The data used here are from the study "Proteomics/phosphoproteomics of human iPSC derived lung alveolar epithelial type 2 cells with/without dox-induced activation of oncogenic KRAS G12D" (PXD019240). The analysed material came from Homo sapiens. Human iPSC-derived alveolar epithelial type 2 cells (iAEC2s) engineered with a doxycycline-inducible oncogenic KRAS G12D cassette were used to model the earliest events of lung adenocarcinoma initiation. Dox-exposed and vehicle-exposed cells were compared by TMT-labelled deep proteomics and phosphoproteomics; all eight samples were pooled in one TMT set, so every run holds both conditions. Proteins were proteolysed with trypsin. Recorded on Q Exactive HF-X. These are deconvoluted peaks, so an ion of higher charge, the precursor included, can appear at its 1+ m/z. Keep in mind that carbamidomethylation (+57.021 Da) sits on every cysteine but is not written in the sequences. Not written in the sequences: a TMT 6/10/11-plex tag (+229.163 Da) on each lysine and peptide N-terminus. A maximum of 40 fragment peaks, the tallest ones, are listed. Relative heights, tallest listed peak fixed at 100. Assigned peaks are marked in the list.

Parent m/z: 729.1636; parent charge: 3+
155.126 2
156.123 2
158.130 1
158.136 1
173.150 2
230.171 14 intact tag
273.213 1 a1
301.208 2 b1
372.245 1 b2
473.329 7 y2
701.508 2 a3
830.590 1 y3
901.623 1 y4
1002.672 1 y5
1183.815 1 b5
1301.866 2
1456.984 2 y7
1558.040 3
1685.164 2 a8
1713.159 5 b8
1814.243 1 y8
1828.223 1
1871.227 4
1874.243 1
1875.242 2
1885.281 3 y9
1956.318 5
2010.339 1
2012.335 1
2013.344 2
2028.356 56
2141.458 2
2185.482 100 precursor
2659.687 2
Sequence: AAKPKTAKPK
Est. probability: 0.90
Other possibilities: none
PTMs: only the fixed ones; Mass error: -0.3 ppm; Explained intensity: 61%; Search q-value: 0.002; Organism: Homo sapiens; Residues whose order the peaks leave open: P4-K5, P9-K10